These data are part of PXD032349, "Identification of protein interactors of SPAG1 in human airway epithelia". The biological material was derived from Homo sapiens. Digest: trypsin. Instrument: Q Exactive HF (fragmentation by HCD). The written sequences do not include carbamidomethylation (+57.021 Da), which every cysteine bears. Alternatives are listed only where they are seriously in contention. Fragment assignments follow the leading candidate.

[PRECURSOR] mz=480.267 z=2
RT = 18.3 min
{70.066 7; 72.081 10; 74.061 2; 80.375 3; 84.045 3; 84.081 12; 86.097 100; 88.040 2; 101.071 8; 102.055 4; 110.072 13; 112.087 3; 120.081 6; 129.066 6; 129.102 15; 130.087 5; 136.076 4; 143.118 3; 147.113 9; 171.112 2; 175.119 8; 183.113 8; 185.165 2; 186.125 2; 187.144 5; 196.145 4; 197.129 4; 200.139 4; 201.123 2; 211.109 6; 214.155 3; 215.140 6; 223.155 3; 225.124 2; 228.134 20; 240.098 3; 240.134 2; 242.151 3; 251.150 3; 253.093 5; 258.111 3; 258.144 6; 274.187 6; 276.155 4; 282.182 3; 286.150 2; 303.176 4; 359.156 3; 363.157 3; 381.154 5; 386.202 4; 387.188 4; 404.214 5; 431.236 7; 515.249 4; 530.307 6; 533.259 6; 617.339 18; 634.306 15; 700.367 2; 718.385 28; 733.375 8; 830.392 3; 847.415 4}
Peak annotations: y1 +R = 175.119, y2 +Q = 303.176, y3 +Q = 431.236, y4 +V = 530.307, y5 +S = 617.339, y6 +T = 718.385, b2 +GA = 129.066, b3 +I = 242.151, y2-NH3 = 286.150, y6-H2O = 700.367, a2 = 101.071, a3 = 214.155, int(IT-CO) = 187.144, int(IT-H2O) = 197.129, int(VQ-CO) = 200.139, int(IT) = 215.140, int(VQ) = 228.134, Imm-V = 72.081, Imm-T = 74.061, Imm-Q-NH3 = 84.045, Imm-L/I = 86.097, Imm-R-NH3 = 112.087
What it could be:
1. GAITSVQQR (almost certain, 99%)
Modifications: none
Matched intensity: 54%
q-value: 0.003
Source protein: Eukaryotic peptide chain release factor subunit 1 (ETF1, P62495)
Organism: Homo sapiens
Observed mass: 958.519 Da
Stretches of unproven order: G1-A2